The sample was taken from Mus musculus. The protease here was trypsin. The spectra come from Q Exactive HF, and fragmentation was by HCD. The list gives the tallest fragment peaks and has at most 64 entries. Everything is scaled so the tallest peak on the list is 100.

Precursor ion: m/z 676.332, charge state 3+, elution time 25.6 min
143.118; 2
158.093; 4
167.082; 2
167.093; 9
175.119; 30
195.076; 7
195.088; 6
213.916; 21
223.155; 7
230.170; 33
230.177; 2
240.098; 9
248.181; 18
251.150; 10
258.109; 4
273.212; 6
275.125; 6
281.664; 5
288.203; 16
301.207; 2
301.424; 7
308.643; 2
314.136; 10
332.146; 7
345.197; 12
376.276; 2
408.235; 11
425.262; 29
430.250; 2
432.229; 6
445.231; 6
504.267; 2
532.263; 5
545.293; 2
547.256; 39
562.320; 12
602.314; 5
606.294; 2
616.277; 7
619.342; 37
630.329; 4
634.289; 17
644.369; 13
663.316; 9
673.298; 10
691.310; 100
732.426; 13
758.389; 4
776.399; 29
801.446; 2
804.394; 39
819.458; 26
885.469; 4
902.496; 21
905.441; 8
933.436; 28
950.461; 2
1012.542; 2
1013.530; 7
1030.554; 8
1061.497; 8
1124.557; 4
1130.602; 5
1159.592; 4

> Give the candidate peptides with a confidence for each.
1. [TMT6plex]-DSDSGLEQM[Oxidation]SIGHHIR (confidence 99%)

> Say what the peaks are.
y1-NH3 (158.093) | int. GH-CO (167.093) | y1 (175.119) | int. GH (195.088) | int. HI-CO (223.155) | whole tag (230.170) | int. EQ-H2O (240.098) | int. HI (251.150) | int. EQ (258.109) | int. HH (275.125) | y4++ (281.664) | y2 (288.203) | int. GHH (332.146) | b1 (345.197) | y3-NH3 (408.235) | y3 (425.262) | b2 (432.229) | int. IGHH (445.231) | y4-NH3 (545.293) | b3 (547.256) | y4 (562.320) | y5-NH3 (602.314) | a4 (606.294) | b4-H2O (616.277) | y5 (619.342) | b4 (634.289) | a5 (663.316) | b5-H2O (673.298) | b5 (691.310) | y6 (732.426) | a6 (776.399) | y7-H2O (801.446) | b6 (804.394) | y7 (819.458) | y8-CH4SO (902.496) | a7 (905.441) | b7 (933.436) | y9-CH4SO (1030.554) | b8 (1061.497) | y10-CH4SO (1159.592)

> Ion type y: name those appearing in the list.
y1, y2, y3, y4, y5, y6 and y7.